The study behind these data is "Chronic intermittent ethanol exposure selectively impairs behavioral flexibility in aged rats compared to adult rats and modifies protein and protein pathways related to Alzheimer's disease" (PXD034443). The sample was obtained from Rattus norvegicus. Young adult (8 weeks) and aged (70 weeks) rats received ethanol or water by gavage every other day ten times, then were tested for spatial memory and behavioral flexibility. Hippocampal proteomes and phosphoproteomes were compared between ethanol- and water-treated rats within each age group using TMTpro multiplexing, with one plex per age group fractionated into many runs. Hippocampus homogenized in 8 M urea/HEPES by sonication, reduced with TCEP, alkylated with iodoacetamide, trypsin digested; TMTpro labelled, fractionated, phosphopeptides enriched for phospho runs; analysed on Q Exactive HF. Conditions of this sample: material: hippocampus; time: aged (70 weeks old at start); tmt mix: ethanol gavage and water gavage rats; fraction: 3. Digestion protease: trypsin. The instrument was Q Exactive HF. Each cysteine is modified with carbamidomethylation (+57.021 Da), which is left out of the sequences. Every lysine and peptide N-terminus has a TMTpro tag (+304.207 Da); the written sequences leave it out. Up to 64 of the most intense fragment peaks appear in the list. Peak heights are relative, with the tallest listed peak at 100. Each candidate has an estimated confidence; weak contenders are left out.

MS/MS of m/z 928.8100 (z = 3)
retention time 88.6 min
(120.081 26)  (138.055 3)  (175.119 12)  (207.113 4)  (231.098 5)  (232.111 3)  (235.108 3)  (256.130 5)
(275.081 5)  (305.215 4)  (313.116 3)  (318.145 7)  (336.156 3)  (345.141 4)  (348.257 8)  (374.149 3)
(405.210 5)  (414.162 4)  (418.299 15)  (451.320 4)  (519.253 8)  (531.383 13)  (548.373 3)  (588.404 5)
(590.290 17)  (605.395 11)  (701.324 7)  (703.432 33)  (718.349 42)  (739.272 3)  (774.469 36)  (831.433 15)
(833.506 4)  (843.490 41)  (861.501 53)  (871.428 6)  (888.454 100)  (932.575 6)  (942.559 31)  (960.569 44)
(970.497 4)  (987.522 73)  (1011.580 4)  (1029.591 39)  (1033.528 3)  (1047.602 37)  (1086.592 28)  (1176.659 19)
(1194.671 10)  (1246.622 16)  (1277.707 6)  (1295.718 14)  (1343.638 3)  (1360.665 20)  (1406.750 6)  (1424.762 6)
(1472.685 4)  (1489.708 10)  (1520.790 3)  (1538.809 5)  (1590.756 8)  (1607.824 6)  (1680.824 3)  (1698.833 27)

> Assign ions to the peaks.
y1	175.12
y3	405.21
y4	519.25
y5	590.29
y6	718.35
y7	831.43
y8	888.45
y9	987.52
y10	1086.59
y11	1246.62
y12	1360.67
y13	1489.71
y14	1590.76
b1	418.30
b2	531.38
b3	588.40
b4	703.43
b5	774.47
b6	861.50
b7	960.57
b8	1047.60
b9	1194.67
b10	1295.72
b11	1424.76
b12	1538.81
b13	1698.83
y6-NH3	701.32
y8-NH3	871.43
y9-NH3	970.50
y12-NH3	1343.64
y13-NH3	1472.69
b6-H2O	843.49
b7-H2O	942.56
b8-H2O	1029.59
b9-H2O	1176.66
b10-H2O	1277.71
b11-H2O	1406.75
b12-H2O	1520.79
b13-H2O	1680.82
a6	833.51
a7	932.58
int SF-CO	207.11
int TE	231.10
int SF	235.11
int NC	275.08
int SFT-H2O	318.15
int SFT	336.16
int TEN	345.14
int NCV	374.15
immonium F	120.08
whole tag	305.22

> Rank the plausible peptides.
LLGDASVSFTENCVVGIQANTER - 0.99